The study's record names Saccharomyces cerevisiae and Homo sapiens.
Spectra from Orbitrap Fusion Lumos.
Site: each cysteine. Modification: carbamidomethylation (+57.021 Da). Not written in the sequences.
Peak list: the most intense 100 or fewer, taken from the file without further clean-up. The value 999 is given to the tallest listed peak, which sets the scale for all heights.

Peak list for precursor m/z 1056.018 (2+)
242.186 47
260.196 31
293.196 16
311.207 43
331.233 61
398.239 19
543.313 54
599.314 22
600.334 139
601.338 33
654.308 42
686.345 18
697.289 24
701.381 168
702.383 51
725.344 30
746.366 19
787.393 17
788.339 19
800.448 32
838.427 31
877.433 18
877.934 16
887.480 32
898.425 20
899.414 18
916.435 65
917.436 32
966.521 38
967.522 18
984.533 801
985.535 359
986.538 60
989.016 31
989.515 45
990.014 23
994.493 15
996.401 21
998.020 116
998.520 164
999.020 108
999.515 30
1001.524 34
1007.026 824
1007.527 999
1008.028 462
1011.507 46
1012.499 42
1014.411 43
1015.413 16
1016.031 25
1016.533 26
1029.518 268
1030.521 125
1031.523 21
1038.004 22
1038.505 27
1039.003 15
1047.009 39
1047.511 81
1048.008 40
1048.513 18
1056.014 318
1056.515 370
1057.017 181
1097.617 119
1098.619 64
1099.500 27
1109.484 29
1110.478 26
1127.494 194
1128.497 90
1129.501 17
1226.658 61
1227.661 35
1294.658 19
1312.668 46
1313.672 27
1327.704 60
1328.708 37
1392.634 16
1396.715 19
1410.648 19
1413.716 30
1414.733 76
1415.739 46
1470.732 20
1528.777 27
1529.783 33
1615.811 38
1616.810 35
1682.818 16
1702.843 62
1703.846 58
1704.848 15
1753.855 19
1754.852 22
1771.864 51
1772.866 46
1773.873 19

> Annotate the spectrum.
{"260.196": "y2+", "331.233": "y3+", "543.313": "y5+", "600.334": "y6+", "701.381": "y7+", "800.448": "y8+", "887.480": "y9+", "984.533": "y10+", "1097.617": "y11+", "1226.658": "y12+", "1327.704": "y13+", "1414.733": "y14+", "1528.777": "y15+", "1615.811": "y16+", "1702.843": "y17+", "242.186": "b2+", "697.289": "b6+", "1014.411": "b9+", "1127.494": "b10+", "1410.648": "b13+", "966.521": "y10-H2O+", "1396.715": "y14-H2O+", "1771.864": "y18-H3PO4+", "311.207": "b3-H3PO4+", "398.239": "b4-H3PO4+", "599.314": "b6-H3PO4+", "686.345": "b7-H3PO4+", "787.393": "b8-H3PO4+", "916.435": "b9-H3PO4+", "996.401": "b9-H2O+", "1029.518": "b10-H3PO4+", "1109.484": "b10-H2O+", "1312.668": "b13-H3PO4+", "1392.634": "b13-H2O+", "1413.716": "b14-H3PO4+", "1470.732": "b15-H3PO4+", "1682.818": "b17-H3PO4+", "1753.855": "b18-H3PO4+", "877.433": "b18-H3PO4++", "1099.500": "a10+", "1007.026": "prec-H3PO4++", "1047.009": "prec-H2O++", "1056.014": "prec++", "601.338": "y6+ iso1", "702.383": "y7+ iso1", "877.934": "b18-H3PO4++ iso1", "917.436": "b9-H3PO4+ iso1", "967.522": "y10-H2O+ iso1", "985.535": "y10+ iso1", "986.538": "y10+ iso2", "1007.527": "prec-H3PO4++ iso1", "1008.028": "prec-H3PO4++ iso2", "1015.413": "b9+ iso1", "1030.521": "b10-H3PO4+ iso1", "1031.523": "b10-H3PO4+ iso2", "1047.511": "prec-H2O++ iso1", "1048.008": "prec-H2O++ iso2", "1048.513": "prec-H2O++ iso3", "1056.515": "prec++ iso1", "1057.017": "prec++ iso2", "1098.619": "y11+ iso1", "1110.478": "b10-H2O+ iso1", "1128.497": "b10+ iso1", "1129.501": "b10+ iso2", "1227.661": "y12+ iso1", "1313.672": "b13-H3PO4+ iso1", "1328.708": "y13+ iso1", "1415.739": "y14+ iso1", "1529.783": "y15+ iso1", "1616.810": "y16+ iso1", "1703.846": "y17+ iso1", "1704.848": "y17+ iso2", "1754.852": "b18-H3PO4+ iso1", "1772.866": "y18-H3PO4+ iso1", "1773.873": "y18-H3PO4+ iso2"}

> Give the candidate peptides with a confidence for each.
KIS[Phospho]SSNSTEIPSVTGPDALK (confidence 0.95)

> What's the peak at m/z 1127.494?
m/z 1127.494 is identified as b10+, representing the first 10 residues (KISSSNSTEI), charge 1+.

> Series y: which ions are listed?
y2, y3, y5, y6, y7, y8, y9, y10, y11, y12, y13, y14, y15, y16 and y17.

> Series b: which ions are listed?
b2, b6, b9, b10 and b13.